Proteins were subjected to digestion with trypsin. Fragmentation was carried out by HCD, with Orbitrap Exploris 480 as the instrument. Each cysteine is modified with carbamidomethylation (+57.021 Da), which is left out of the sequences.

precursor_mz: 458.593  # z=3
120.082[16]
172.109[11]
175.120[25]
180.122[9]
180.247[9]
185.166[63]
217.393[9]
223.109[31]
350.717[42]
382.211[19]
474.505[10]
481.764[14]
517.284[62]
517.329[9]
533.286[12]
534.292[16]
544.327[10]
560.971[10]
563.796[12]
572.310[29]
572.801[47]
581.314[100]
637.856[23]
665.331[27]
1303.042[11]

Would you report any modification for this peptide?
No, none to report.

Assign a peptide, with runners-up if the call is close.
* VLQAFDRLQQR (99%)

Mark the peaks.
- 120.082: immonium F
- 175.120: y(1)
- 185.166: a(2)
- 350.717: y(5)++
- 481.764: y(7)++
- 517.284: y(8)++
- 544.327: y(4)
- 572.310: y(9)-H2O++
- 572.801: y(9)-NH3++
- 581.314: y(9)++
- 637.856: y(10)++